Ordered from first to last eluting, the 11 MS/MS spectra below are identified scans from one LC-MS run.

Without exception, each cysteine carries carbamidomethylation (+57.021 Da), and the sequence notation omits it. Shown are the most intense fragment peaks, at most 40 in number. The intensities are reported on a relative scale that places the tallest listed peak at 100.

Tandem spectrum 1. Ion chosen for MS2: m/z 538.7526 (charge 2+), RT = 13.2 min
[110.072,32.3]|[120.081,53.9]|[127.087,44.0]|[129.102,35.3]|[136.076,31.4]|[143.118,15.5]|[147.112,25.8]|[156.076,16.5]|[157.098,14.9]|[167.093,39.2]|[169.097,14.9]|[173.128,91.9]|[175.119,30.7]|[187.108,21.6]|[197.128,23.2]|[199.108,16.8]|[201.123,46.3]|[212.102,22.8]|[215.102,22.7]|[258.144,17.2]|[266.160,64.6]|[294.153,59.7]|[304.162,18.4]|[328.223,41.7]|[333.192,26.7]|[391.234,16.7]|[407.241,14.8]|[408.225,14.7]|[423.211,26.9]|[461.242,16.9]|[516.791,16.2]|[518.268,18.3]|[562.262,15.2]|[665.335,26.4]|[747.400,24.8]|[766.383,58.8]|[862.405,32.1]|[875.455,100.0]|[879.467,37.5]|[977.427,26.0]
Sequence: VDSNVNDWK
Reliability: 85%
Mods: none
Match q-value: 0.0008
Protein: [NU+] prion formation protein 1 (NEW1, Q08972)
Order not shown by the fragments: S3-V5, N6-D7
Identified fragments: y1 (147.112) | y2 (333.192) | y4 (562.262) | y7 (862.405) | y8 (977.427) | b2 (215.102) | y1-H2O (129.102) | a2 (187.108)

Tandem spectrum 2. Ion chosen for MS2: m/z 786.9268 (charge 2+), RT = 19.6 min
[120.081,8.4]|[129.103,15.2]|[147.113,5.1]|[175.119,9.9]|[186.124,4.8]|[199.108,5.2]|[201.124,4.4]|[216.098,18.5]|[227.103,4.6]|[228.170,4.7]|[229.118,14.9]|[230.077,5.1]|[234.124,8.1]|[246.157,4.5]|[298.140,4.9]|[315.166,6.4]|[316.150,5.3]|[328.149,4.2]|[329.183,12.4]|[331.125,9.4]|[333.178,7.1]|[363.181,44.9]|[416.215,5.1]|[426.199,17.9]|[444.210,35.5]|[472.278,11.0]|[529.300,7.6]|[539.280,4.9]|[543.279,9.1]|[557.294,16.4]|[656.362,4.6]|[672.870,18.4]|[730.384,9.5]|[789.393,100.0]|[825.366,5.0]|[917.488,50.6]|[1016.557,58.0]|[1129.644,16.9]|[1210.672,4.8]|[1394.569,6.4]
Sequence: IDSQIVKPTIDGMR
Reliability: 99%
Mods: none
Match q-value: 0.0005
Protein: Bifunctional purine biosynthetic protein ADE5,7 (ADE57, P07244)
Order not shown by the fragments: P8-D11, G12-M13
Identified fragments: y1 (175.119) | y3 (363.181) | y7 (789.393) | y8 (917.488) | y9 (1016.557) | y10 (1129.644) | y12^2 (672.870) | y13^2 (730.384) | b2 (229.118) | b3 (316.150) | b4 (444.210) | b5 (557.294) | b6 (656.362) | b11 (1210.672) | b3-H2O (298.140) | b4-H2O (426.199) | b5-H2O (539.280) | a2 (201.124) | a4 (416.215) | a5 (529.300) | internal-PT (199.108) | internal-SQ (216.098) | internal-VK (228.170) | internal-SQI (329.183) | internal-DSQ (331.125)

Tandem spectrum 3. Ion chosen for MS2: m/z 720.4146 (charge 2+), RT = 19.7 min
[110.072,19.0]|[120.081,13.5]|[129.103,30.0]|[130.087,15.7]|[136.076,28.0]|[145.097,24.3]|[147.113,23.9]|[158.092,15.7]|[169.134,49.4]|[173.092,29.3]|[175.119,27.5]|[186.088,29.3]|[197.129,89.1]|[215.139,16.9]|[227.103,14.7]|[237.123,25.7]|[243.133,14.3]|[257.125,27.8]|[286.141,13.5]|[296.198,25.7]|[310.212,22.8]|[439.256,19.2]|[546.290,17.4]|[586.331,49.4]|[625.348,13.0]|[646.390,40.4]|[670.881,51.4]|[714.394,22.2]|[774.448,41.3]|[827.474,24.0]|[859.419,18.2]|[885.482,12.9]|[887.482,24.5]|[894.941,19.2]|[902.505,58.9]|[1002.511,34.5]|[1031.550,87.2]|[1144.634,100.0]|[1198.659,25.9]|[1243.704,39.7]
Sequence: VPVLEQQGTVITR
Reliability: 99%
Mods: none
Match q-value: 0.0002
Protein: Flavohemoprotein (YHB1, P39676)
Order not shown by the fragments: G8-T12
Identified fragments: y1 (175.119) | y6 (646.390) | y7 (774.448) | y8 (902.505) | y9 (1031.550) | y10 (1144.634) | y11 (1243.704) | y12^2 (670.881) | b2 (197.129) | b3 (296.198) | y1-NH3 (158.092) | y8-NH3 (885.482) | a2 (169.134) | internal-QG (186.088) | internal-IT (215.139) | internal-LE (243.133) | internal-QQ (257.125) | internal-PVL (310.212) | internal-PVLE (439.256)

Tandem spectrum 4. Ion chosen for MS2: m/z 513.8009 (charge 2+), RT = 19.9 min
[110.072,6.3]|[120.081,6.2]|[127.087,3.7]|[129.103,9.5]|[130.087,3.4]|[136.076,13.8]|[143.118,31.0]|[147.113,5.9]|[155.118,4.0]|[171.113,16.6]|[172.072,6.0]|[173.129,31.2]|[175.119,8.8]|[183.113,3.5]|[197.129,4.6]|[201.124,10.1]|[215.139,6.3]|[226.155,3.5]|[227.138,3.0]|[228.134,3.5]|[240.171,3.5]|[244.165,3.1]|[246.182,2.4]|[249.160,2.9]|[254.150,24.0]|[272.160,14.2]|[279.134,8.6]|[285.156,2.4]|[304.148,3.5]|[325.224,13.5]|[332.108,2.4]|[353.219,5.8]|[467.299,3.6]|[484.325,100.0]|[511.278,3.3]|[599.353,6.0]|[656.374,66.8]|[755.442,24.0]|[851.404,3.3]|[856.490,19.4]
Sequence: GLTVGDPVLR
Reliability: 99%
Mods: none
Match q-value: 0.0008
Protein: V-type proton ATPase catalytic subunit A (VMA1, P17255)
Order not shown by the fragments: G1-L2, P7-L9
Identified fragments: y1 (175.119) | y4 (484.325) | y5 (599.353) | y6 (656.374) | y7 (755.442) | y8 (856.490) | b2 (171.113) | b3 (272.160) | y4-NH3 (467.299) | b3-H2O (254.150) | b4-H2O (353.219) | a2 (143.118) | a3 (244.165) | internal-TV-CO (173.129) | internal-TV-H2O (183.113) | internal-PV (197.129) | internal-TV (201.124) | internal-LT (215.139)

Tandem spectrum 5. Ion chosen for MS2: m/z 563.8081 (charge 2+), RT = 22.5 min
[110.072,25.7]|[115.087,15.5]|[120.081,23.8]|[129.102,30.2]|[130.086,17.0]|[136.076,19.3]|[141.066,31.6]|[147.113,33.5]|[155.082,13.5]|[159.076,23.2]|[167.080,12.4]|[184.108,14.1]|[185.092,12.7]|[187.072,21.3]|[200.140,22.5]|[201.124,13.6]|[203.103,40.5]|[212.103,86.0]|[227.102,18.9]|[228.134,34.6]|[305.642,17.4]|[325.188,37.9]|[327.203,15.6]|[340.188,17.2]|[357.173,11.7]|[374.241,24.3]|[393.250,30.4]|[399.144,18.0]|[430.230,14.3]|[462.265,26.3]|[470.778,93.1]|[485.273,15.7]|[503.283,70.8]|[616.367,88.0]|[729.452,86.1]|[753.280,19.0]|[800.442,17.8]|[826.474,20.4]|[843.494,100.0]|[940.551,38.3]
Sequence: ADPNLIENLK
Reliability: 99%
Mods: none
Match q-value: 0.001
Protein: Heat shock protein STI1 (STI1, P15705)
Order not shown by the fragments: A1-D2, N8-L9
Identified fragments: y1 (147.113) | y3 (374.241) | y4 (503.283) | y5 (616.367) | y6 (729.452) | y7 (843.494) | y8 (940.551) | y8^2 (470.778) | b2 (187.072) | y1-H2O (129.102) | y1-NH3 (130.086) | y4-H2O (485.273) | y7-NH3 (826.474) | y8-NH3^2 (462.265) | a2 (159.076) | internal-PN-CO (184.108) | internal-NL-CO (200.140) | internal-PN (212.103) | internal-NL (228.134) | internal-PNL (325.188)

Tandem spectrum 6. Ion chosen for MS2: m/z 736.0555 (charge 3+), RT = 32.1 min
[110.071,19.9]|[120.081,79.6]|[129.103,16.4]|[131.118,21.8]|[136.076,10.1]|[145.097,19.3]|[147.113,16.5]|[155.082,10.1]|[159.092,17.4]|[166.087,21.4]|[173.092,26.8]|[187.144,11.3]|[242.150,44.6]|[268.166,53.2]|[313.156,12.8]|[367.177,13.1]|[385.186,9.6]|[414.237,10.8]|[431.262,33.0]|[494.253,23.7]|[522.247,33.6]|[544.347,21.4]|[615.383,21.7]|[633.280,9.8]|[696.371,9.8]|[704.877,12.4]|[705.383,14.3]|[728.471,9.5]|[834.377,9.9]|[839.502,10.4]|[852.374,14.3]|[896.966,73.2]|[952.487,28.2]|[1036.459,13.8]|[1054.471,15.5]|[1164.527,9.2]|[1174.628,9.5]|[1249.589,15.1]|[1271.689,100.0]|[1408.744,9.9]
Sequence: ATLQPTWHPTSEELAIGNIK
Reliability: 99%
Mods: none
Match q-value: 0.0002
Protein: Small COPII coat GTPase SAR1 (SAR1, P20606)
Order not shown by the fragments: A1-T2, L3-Q4, P5-W7, T10-E13, G17-I19
Identified fragments: y1 (147.113) | y4 (431.262) | y5 (544.347) | y6 (615.383) | y7 (728.471) | y11 (1174.628) | y12 (1271.689) | y13 (1408.744) | y13^2 (704.877) | y16^2 (896.966) | b2 (173.092) | b4 (414.237) | y1-H2O (129.103) | y8-H2O (839.502) | y17-NH3^2 (952.487) | b2-H2O (155.082) | b3-H2O (268.166) | a2 (145.097) | internal-LQ (242.150) | internal-PTW-H2O (367.177) | internal-PTW (385.186) | internal-PTWH (522.247) | imm(H) (110.071) | imm(W) (159.092) | y13^2 iso1 (705.383)

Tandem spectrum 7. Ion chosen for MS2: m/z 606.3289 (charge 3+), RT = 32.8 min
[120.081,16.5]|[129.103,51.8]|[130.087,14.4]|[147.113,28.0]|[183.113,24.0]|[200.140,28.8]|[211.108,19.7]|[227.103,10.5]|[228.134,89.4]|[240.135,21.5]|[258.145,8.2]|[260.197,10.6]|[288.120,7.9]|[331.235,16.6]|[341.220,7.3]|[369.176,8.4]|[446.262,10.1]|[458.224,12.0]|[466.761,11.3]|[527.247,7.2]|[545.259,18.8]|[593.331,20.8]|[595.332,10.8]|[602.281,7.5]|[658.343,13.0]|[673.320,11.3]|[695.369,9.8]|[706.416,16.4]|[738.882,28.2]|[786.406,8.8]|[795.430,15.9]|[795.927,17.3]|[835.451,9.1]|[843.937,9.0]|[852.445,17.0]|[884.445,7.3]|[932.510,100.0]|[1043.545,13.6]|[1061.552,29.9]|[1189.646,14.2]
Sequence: INLSAEKEPEIFDAIK
Reliability: 99%
Mods: none
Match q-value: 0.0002
Protein: Phosphoenolpyruvate carboxykinase (ATP) (PCK1, P10963)
Order not shown by the fragments: A5-E6
Identified fragments: y1 (147.113) | y2 (260.197) | y3 (331.235) | y4 (446.262) | y5 (593.331) | y6 (706.416) | y7 (835.451) | y8 (932.510) | y8^2 (466.761) | y9 (1061.552) | y10 (1189.646) | y10^2 (595.332) | y12^2 (695.369) | y13^2 (738.882) | y14^2 (795.430) | y15^2 (852.445) | b2 (228.134) | b3 (341.220) | y1-H2O (129.103) | y1-NH3 (130.087) | y9-H2O (1043.545) | y15-NH3^2 (843.937) | b2-NH3 (211.108) | a2 (200.140) | internal-EP (227.103) | internal-EK-H2O (240.135) | internal-EK (258.145) | internal-SAE (288.120) | internal-AEKE (458.224) | internal-PEIFD (602.281) | internal-PEIFDA (673.320) | imm(F) (120.081) | y14^2 iso1 (795.927)

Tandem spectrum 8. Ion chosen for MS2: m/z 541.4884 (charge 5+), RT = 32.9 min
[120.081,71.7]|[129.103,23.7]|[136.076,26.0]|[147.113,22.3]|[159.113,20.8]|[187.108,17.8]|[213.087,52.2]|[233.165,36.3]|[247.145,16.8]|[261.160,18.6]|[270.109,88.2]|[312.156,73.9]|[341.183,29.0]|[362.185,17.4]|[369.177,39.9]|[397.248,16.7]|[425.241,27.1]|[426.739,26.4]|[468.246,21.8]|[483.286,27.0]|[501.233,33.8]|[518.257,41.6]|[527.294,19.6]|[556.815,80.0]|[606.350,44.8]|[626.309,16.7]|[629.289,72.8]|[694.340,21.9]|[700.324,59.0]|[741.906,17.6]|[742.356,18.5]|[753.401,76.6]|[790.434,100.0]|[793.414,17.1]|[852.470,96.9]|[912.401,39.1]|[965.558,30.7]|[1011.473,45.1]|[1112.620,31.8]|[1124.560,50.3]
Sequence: KGEADQAPDVIPGDVVFIVSERPHK
Reliability: 99%
Mods: none
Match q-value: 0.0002
Protein: Mitochondrial protein import protein MAS5 (YDJ1, P25491)
Order not shown by the fragments: K1-D5, P8-D9, G13-V15, S20-H24
Identified fragments: y1 (147.113) | y6 (753.401) | y7 (852.470) | y7^2 (426.739) | y8 (965.558) | y8^2 (483.286) | y9 (1112.620) | y9^2 (556.815) | y10^2 (606.350) | y13^2 (741.906) | y14^2 (790.434) | y14^3 (527.294) | b5 (501.233) | b6 (629.289) | b7 (700.324) | b9 (912.401) | b10 (1011.473) | b11 (1124.560) | y1-H2O (129.103) | b4-NH3 (369.177) | internal-VS-CO (159.113) | internal-VS (187.108) | internal-PD (213.087) | internal-FI-CO (233.165) | internal-VF (247.145) | internal-FI (261.160) | internal-PGD (270.109) | internal-PDV (312.156) | internal-PDVI (425.241) | internal-PGDVV (468.246) | imm(F) (120.081)

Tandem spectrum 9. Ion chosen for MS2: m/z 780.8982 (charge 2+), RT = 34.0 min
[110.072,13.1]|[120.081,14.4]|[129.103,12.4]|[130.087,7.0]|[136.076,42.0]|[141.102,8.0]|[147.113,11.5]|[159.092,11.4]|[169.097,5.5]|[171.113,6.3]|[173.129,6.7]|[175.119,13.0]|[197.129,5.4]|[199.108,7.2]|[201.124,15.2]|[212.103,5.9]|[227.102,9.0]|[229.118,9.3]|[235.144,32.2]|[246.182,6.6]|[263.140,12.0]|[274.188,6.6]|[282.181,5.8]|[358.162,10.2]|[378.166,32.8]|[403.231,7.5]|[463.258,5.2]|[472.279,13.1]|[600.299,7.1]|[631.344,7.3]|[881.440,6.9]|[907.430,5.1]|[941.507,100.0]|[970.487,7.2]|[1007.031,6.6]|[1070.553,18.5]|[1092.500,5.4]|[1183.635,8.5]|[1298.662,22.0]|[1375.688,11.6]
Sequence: YVDLEPNVIDEVR
Reliability: 99%
Mods: none
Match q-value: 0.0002
Order not shown by the fragments: Y1-V2, P6-V8, I9-D10
Identified fragments: y1 (175.119) | y2 (274.188) | y3 (403.231) | y5 (631.344) | y8 (941.507) | y9 (1070.553) | y10 (1183.635) | y11 (1298.662) | b2 (263.140) | b3 (378.166) | a2 (235.144) | internal-EP-CO (199.108) | internal-DL-CO (201.124) | internal-PN (212.103) | internal-EP (227.102) | internal-DL (229.118) | internal-DLE (358.162) | imm(Y) (136.076)

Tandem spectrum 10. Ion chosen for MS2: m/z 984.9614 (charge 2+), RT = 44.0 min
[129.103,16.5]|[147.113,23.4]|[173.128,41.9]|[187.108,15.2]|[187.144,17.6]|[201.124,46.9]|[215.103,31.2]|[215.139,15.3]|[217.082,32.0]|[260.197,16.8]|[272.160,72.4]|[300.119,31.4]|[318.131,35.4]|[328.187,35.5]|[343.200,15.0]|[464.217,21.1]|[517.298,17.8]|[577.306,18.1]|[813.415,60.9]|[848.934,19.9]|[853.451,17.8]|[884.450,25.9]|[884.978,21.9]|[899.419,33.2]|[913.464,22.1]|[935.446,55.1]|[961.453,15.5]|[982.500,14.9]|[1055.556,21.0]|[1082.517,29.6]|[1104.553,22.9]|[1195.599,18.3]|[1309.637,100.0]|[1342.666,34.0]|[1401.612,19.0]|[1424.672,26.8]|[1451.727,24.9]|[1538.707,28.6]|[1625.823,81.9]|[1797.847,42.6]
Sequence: SETLNDPTEEYLLDMAK
Reliability: 99%
Mods: none
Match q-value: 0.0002
Protein: Glycogen phosphorylase (GPH1, P06738)
Order not shown by the fragments: S1-E2, P7-E9, Y11-L12, D14-A16
Identified fragments: y1 (147.113) | y4 (464.217) | y5 (577.306) | y7 (853.451) | y8 (982.500) | y11 (1309.637) | y12 (1424.672) | y13 (1538.707) | b2 (217.082) | b3 (318.131) | y1-H2O (129.103) | y2-NH3 (201.124) | b3-H2O (300.119)

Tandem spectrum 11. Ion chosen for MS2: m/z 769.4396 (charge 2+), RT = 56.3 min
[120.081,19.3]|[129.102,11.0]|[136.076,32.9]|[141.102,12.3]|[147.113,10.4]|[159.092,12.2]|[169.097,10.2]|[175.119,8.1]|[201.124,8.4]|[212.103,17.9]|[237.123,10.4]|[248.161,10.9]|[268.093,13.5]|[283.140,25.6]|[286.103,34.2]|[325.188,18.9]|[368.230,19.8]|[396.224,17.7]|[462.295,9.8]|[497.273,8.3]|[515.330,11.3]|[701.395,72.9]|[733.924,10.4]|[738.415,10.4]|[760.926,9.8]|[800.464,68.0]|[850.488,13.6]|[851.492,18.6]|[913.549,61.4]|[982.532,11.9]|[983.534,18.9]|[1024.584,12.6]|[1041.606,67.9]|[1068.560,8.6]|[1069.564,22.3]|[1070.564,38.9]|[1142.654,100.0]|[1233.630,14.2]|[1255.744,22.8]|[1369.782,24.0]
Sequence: APNLTQLVGELVGAR
Reliability: 99%
Mods: none
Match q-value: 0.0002
Protein: Nucleolar protein 58 (NOP58, Q12499)
Order not shown by the fragments: G9-E10, L11-A14
Identified fragments: y1 (175.119) | y5 (515.330) | y7 (701.395) | y8 (800.464) | y9 (913.549) | y10 (1041.606) | y11 (1142.654) | y12 (1255.744) | y13 (1369.782) | y14^2 (733.924) | b2 (169.097) | b3 (283.140) | b4 (396.224) | b5 (497.273) | b7 (738.415) | y10-NH3 (1024.584) | a2 (141.102) | a4 (368.230) | prec-NH3^2 (760.926) | internal-PN (212.103) | internal-PNL (325.188)

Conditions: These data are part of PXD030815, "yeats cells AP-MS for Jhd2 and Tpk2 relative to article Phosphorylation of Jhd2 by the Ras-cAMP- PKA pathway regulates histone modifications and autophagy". Derived from Saccharomyces cerevisiae. Recorded for this sample: material: affinity-purified protein complexes from cell lysate; medium: YPD rich medium; time: grown to OD600 1.0; extract: anti-FLAG or IgG bead affinity purification, on-bead trypsin digest. Proteins were subjected to digestion with trypsin. Mass spectrometer: Q Exactive HF. Fragmentation method: HCD.